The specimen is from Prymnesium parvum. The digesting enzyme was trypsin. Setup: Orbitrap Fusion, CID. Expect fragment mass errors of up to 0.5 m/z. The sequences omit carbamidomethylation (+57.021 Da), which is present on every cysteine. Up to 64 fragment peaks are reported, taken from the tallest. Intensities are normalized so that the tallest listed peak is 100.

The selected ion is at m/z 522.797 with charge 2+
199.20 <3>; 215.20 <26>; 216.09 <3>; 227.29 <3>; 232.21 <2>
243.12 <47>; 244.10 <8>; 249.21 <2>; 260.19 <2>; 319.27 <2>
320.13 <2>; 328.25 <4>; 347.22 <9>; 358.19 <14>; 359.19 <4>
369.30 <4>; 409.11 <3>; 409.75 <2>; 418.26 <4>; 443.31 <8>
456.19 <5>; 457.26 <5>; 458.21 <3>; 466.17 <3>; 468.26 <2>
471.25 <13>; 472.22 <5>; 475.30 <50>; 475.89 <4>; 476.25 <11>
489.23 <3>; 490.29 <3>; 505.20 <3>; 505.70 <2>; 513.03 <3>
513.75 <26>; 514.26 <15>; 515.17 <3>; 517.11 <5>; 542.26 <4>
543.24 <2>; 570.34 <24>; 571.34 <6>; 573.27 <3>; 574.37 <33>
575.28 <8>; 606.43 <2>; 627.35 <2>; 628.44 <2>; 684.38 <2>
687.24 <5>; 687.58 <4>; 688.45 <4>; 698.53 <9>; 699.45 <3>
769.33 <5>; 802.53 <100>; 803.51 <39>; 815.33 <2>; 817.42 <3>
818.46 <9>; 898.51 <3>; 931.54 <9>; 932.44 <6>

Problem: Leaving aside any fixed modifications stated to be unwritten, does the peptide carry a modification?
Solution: No, nothing to report.

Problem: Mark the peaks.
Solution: 260.19 -> y2+ +LK | 347.22 -> y3+ +S | 418.26 -> y4+ +A | 475.30 -> y5+ +G | 574.37 -> y6+ +V | 802.53 -> y8+ +DL | 931.54 -> y9+ +E | 243.12 -> b2+ +IE | 358.19 -> b3+ +D | 471.25 -> b4+ +L | 570.34 -> b5+ +V | 627.35 -> b6+ +G | 698.53 -> b7+ +A | 898.51 -> b9+ +SL | 215.20 -> a2+ | 443.31 -> a4+ | 513.75 -> prec-H2O++ | 359.19 -> b3+ iso1 | 472.22 -> b4+ iso1 | 571.34 -> b5+ iso1 | 575.28 -> y6+ iso1 | 699.45 -> b7+ iso1 | 803.51 -> y8+ iso1 | 932.44 -> y9+ iso1

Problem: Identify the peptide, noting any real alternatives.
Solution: IEDLVGASLK (prob. 99%)